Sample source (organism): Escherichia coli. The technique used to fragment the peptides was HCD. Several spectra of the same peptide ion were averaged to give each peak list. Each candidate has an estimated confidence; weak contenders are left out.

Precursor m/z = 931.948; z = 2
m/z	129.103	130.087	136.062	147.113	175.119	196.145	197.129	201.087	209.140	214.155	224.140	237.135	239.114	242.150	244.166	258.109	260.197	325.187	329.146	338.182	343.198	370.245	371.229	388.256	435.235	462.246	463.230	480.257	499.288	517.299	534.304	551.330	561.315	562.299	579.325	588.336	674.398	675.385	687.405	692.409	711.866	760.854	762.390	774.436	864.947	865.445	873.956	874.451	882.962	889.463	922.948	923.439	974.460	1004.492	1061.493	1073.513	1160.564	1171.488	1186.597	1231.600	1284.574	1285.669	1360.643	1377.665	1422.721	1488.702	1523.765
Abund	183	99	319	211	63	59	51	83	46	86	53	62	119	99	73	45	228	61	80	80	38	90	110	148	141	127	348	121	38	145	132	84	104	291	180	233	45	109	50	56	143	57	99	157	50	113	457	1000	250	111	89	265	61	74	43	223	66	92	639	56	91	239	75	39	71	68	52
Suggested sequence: QLTHVLS[+79.9663]DDSVAEQLK
Confidence in the match: high, 99%
PTMs: phosphorylation on S7
Theoretical neutral mass: 1861.8823 Da
Explained intensity: 70%
Organism: Escherichia coli
Order taken from the database: Q1-L2
Assigned peaks: y1-H2O = 129.103, y1-NH3 = 130.087, y1 = 147.113, AE internal = 201.087, HV-CO internal = 209.140, a2 = 214.155, b2-H2O = 224.140, HV internal = 237.135, TH internal = 239.114, b2 = 242.150, EQ internal = 258.109, y2 = 260.197, b3-H2O = 325.187, AEQ internal = 329.146, THV internal = 338.182, b3 = 343.198, y3-H2O = 370.245, y3-NH3 = 371.229, y3 = 388.256, b4-H2O = 462.246, b4-NH3 = 463.230, b4 = 480.257, y4-H2O = 499.288, y4 = 517.299, a5 = 551.330, b5-H2O = 561.315, b5-NH3 = 562.299, b5 = 579.325, y5 = 588.336, b6-H2O = 674.398, b6-NH3 = 675.385, y6 = 687.405, b6 = 692.409, y13-H3PO4²⁺ = 711.866, y13²⁺ = 760.854, y14-H3PO4²⁺ = 762.390, y7 = 774.436, prec-H3PO4²⁺ = 882.962, y8 = 889.463, prec-H2O²⁺ = 922.948, prec-NH3²⁺ = 923.439, y9 = 1004.492, y10-H3PO4 = 1073.513, y10 = 1171.488, y11-H3PO4 = 1186.597, y11 = 1284.574, y12-H3PO4 = 1285.669, b13-H3PO4 = 1377.665, y13-H3PO4 = 1422.721, y14-H3PO4 = 1523.765